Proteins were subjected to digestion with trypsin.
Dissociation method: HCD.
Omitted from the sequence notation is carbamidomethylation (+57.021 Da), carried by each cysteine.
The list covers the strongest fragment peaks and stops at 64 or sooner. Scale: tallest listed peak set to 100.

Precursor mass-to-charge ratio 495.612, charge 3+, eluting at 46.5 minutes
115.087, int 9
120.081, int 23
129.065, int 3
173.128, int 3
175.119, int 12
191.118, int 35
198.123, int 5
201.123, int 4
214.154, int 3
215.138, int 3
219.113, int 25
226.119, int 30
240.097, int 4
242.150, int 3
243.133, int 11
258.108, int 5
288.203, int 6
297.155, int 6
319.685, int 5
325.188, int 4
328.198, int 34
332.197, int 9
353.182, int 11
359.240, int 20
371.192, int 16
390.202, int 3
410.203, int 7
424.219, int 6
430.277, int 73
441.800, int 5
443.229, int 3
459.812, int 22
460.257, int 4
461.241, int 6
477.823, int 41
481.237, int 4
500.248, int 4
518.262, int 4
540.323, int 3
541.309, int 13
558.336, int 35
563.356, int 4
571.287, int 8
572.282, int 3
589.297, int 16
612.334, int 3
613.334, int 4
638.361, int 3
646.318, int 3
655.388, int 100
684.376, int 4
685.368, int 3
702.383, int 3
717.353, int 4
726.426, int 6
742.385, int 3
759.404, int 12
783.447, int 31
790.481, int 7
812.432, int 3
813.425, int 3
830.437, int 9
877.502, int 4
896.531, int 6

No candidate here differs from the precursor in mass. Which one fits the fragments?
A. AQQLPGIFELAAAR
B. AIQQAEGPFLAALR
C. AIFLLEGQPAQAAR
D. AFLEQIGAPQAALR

The answer is D, AFLEQIGAPQAALR. Compare the matched b and y ions: 1 for A, 4 for B, 3 for C and 17 for D.

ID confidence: 99%
Matched peaks: immonium F at 120.081 | internal GA at 129.065 | y1 at 175.119 | a2 at 191.118 | internal PQ-CO at 198.123 | internal QI-CO at 214.154 | internal LE-CO at 215.138 | b2 at 219.113 | internal PQ at 226.119 | internal EQ-H2O at 240.097 | internal QI at 242.150 | internal LE at 243.133 | internal EQ at 258.108 | y2 at 288.203 | internal APQ at 297.155 | y6-NH3 2+ at 319.685 | y6 2+ at 328.198 | b3 at 332.197 | internal LEQ-H2O at 353.182 | y3 at 359.240 | internal LEQ at 371.192 | internal FLE at 390.202 | y4 at 430.277 | b4-H2O at 443.229 | b4 at 461.241 | internal FLEQ at 518.262 | y5-NH3 at 541.309 | y5 at 558.336 | b5-H2O at 571.287 | b5 at 589.297 | y6-NH3 at 638.361 | y6 at 655.388 | b6-H2O at 684.376 | b6 at 702.383 | y7 at 726.426 | b7 at 759.404 | y8 at 783.447 | b8-H2O at 812.432 | b8 at 830.437 | y9 at 896.531